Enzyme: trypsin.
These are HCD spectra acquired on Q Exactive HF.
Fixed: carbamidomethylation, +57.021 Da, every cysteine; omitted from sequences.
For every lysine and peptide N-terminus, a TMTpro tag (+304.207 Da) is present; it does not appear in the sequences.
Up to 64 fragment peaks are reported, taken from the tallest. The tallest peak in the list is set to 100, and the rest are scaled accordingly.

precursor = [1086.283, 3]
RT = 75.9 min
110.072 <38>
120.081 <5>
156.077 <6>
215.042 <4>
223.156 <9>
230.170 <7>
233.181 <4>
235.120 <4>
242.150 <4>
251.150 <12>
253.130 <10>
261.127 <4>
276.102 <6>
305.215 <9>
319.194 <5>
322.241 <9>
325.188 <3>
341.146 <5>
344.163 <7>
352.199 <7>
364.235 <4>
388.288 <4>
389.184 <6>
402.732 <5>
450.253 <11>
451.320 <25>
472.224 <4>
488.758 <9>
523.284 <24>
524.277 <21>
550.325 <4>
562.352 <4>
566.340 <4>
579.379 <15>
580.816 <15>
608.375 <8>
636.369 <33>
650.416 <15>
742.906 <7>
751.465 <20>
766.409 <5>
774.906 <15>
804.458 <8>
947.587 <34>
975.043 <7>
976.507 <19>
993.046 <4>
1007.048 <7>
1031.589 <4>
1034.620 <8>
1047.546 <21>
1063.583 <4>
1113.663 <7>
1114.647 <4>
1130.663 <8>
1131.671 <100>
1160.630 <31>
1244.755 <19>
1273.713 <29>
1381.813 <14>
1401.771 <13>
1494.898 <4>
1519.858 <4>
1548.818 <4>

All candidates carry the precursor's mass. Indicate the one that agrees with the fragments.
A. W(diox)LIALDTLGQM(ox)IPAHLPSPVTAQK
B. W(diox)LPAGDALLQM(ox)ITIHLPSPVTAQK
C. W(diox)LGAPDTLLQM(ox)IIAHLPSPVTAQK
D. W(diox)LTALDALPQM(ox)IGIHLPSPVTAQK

Answer: B

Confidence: 0.90
Assignments: 110.072 [imm(H)] | 223.156 [internal IH-CO] | 242.150 [internal LQ] | 251.150 [internal IH] | 261.127 [internal M(ox)I] | 276.102 [internal QM(ox)] | 305.215 [whole tag] | 341.146 [internal PAGD] | 352.199 [internal TIH] | 364.235 [internal IHL] | 389.184 [internal LQM(ox)] | 451.320 [y1] | 523.284 [b1] | 562.352 [y2-NH3] | 566.340 [y8(2+)] | 579.379 [y2] | 608.375 [a2] | 636.369 [b2] | 650.416 [y3] | 751.465 [y4] | 804.458 [b4] | 947.587 [y6] | 976.507 [b6] | 1007.048 [b15(2+)] | 1034.620 [y7] | 1047.546 [b7] | 1063.583 [b16(2+)] | 1113.663 [y8-H2O] | 1114.647 [y8-NH3] | 1131.671 [y8] | 1160.630 [b8] | 1244.755 [y9] | 1273.713 [b9] | 1381.813 [y10] | 1401.771 [b10] | 1494.898 [y11] | 1548.818 [b11]